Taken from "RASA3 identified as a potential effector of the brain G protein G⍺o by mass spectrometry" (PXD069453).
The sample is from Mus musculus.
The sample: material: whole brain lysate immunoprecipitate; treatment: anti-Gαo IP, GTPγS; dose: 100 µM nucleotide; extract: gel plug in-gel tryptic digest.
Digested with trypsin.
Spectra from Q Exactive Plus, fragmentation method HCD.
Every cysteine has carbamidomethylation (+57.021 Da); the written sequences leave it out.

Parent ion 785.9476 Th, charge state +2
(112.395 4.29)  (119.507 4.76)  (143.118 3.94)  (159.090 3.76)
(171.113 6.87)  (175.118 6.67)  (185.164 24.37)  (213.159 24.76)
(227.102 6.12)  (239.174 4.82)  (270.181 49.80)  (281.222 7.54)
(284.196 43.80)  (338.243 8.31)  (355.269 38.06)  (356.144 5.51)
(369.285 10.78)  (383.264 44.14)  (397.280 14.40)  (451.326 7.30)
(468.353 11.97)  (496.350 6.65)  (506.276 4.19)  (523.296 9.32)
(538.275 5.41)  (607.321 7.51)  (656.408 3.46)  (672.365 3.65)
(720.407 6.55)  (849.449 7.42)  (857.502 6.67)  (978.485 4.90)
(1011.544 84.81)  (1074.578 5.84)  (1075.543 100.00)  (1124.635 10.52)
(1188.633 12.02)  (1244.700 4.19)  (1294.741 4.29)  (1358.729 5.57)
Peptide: VLGLLPEEITAM[+15.9949]LR
Estimated probability: 0.99
Competing matches: none
Modified residues: oxidation on M12
Elemental formula: C70H123N17O21S
Monoisotopic mass: 1569.8800 Da
Precursor error: +0.4 ppm
Matched intensity: 87%
Bond coverage: 10 of 13
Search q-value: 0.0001
Protein match: Myosin-14 (Myh14, Q6URW6)
Neutral mass: 1569.881 Da
Stretches of unproven order: V1-L2, A11-L13
Interpreted peaks: internal LG-CO = 143.118; internal LG = 171.113; y1 = 175.118; a2 = 185.164; b2 = 213.159; internal PE = 227.102; b3 = 270.181; internal LGL = 284.196; a4 = 355.269; internal PEE = 356.144; b4 = 383.264; internal LGLL = 397.280; a5 = 468.353; b5 = 496.350; y4 = 506.276; y9(2+) = 538.275; y5 = 607.321; y6-CH4SO = 656.408; y6 = 720.407; y7 = 849.449; y8 = 978.485; y9-CH4SO = 1011.544; y9 = 1075.543; y10-CH4SO = 1124.635; y10 = 1188.633; y12-CH4SO = 1294.741; y12 = 1358.729